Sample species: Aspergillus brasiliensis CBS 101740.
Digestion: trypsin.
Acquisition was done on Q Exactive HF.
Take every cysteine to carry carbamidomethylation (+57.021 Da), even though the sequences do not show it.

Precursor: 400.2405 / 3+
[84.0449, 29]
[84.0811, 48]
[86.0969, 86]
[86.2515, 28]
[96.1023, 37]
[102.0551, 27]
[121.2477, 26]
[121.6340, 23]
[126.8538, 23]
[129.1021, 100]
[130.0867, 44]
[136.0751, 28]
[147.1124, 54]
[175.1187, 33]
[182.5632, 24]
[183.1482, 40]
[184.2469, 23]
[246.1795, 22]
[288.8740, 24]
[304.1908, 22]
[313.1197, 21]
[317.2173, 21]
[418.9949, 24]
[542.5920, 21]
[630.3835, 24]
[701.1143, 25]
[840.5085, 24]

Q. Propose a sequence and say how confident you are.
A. {"TEKPIAELAVK": 0.99}

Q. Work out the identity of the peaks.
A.
* 147.11 = y1
* 246.18 = y2
* 317.22 = y3
* 630.38 = y6
* 840.51 = y8
* 129.10 = y1-H2O
* 130.09 = y1-NH3
* 84.04 = immonium E-H2O
* 84.08 = immonium K-NH3
* 86.10 = immonium L/I
* 102.06 = immonium E

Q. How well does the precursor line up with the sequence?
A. Compared with the calculated m/z (400.2396), the error amounts to +2.3 ppm.